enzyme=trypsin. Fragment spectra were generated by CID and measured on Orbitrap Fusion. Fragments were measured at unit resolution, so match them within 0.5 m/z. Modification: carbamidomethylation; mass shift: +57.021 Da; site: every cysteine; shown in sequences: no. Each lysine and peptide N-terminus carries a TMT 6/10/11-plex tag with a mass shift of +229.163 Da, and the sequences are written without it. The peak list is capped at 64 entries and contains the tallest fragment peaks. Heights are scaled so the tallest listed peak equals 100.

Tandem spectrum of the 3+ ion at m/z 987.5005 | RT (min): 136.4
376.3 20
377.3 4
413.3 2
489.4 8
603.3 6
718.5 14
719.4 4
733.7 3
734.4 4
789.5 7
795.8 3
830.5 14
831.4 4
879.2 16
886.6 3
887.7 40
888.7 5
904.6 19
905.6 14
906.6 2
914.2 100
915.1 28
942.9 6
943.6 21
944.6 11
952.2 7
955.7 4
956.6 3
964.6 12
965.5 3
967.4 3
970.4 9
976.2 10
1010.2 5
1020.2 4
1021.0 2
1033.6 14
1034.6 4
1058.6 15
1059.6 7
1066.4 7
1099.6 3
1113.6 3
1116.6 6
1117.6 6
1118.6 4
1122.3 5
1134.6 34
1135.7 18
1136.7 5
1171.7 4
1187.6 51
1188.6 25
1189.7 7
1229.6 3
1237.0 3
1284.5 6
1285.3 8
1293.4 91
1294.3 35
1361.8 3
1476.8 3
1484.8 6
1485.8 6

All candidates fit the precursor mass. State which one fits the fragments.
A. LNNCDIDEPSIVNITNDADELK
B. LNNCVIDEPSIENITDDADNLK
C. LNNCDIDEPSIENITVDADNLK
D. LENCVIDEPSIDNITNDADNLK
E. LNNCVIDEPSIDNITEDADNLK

Answer: E
The number of matched b and y ions is 9 for A, 17 for B, 9 for C, 10 for D and 20 for E.

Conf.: confident, 99%
Fragment matches: 914.2 b14++; 1293.4 b21++; 1187.6 b8; 887.7 y14++; 1134.6 y8; 1188.6 b8 13C; 943.6 b6; 376.3 y1; 904.6 y6; 1135.7 y8 13C; 1058.6 b7; 1033.6 y7; 718.5 y4; 830.5 b5; 905.6 y6 13C; 964.6 b15++; 944.6 b6 13C; 489.4 y2; 789.5 y5; 1059.6 b7 13C; 952.2 y15++; 603.3 y3; 1484.8 b11; 1485.8 b11 13C; 1116.6 y8-H2O; 1122.3 b18++; 955.7 b15-H2O++; 719.4 y4 13C; 1034.6 y7 13C; 831.4 b5 13C; 377.3 y1 13C; 1229.6 y9-H2O; 886.6 y6-H2O; 1476.8 y11; 1361.8 y10